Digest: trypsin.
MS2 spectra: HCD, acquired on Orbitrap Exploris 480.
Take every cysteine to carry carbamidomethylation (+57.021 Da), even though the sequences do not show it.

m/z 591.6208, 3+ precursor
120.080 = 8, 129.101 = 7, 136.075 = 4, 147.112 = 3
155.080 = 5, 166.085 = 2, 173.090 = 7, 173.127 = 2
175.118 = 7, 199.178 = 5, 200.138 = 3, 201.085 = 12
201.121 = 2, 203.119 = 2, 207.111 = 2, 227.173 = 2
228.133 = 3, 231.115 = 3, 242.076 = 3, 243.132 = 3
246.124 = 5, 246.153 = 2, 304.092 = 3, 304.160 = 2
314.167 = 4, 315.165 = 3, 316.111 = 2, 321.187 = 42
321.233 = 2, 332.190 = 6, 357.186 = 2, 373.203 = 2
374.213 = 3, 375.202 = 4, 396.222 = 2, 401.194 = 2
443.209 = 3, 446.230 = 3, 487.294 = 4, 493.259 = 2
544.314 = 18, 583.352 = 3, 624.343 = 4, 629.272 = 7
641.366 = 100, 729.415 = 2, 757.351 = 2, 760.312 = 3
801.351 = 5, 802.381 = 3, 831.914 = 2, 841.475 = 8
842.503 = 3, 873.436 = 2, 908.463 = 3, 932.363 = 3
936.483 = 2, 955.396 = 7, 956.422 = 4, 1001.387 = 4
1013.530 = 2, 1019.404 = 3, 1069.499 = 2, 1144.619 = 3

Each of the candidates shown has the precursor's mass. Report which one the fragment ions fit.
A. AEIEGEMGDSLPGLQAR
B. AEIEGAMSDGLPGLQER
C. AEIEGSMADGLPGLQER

Option: A; peptide: AEIEGEMGDSLPGLQAR. b and y ions matched to peaks: 15 for A, 5 for B and 5 for C.

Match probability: 0.99
Peak annotations:
internal-PG 155.080
a2 173.090
internal-SL-CO 173.127
y1 175.118
b2 201.085
internal-SL 201.121
internal-EI 243.132
y2 246.153
internal-MGD 304.092
b3 314.167
internal-EGE 316.111
y6²⁺ 321.187
y3-NH3 357.186
y3 374.213
internal-PGLQ 396.222
b4 443.209
y4 487.294
y5 544.314
y6-NH3 624.343
b6 629.272
y6 641.366
b7 760.312
y8 841.475
b9 932.363
b10-H2O 1001.387
y10 1013.530